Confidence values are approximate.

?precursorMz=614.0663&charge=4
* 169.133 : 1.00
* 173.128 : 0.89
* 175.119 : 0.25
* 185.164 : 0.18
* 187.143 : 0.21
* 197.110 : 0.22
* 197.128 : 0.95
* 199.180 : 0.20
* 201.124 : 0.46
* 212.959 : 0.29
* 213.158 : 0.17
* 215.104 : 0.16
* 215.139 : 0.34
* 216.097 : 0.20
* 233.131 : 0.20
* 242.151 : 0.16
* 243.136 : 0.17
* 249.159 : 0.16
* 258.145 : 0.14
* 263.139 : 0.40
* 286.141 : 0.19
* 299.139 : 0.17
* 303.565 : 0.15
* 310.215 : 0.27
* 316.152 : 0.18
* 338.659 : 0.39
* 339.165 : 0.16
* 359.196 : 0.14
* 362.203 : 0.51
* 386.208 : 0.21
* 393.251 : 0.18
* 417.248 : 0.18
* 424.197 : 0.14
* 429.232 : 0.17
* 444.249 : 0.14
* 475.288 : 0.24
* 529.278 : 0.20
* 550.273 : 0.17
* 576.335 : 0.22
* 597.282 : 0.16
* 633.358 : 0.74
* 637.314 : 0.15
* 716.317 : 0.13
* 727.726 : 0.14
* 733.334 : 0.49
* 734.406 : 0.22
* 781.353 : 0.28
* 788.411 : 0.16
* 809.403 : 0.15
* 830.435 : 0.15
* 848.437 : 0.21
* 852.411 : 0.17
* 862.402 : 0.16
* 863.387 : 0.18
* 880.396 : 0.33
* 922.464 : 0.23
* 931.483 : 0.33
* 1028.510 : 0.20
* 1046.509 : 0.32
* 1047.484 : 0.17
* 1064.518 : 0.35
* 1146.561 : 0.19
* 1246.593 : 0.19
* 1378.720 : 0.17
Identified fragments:
ion	m/z
y3+ +SQK	362.20
y4+ +I	475.29
y5+ +T	576.34
y6+ +G	633.36
y7+ +T	734.41
y10+ +DTN	1064.52
b4+	529.28
b6+ +M[Oxidation]G	733.33
b7+ +F	880.40
y2-NH3+	258.15
y7-NH3++	359.20
y8-H2O+	830.44
y9-H2O+	931.48
y10-H2O+	1046.51
y10-NH3+	1047.48
y11-NH3+	1146.56
a7+	852.41
internal PVI	310.22
internal TVD	316.15
internal ITVD	429.23
Peptide matches:
  WTLQM[Oxidation]GFPVITVDTNTGTISQK, 90%
Formula: C109H173N27O35S; Cleavages seen: 9 of 21; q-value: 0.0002; Taxon: Bos taurus; Precursor neutral mass: 2452.236 Da; Residues whose order the peaks leave open: W1-Q4, M5-G6, P8-V12, D13-N15, S20-K22

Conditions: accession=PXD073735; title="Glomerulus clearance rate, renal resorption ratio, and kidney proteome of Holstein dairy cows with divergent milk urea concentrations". In terms of species, the sample is from Bos taurus. Sample details: strain: German Holstein; material: kidney cortex and medulla; medium: total mixed ration, 15% crude protein. Proteins were digested with trypsin. Note that the instrument was Q Exactive HF.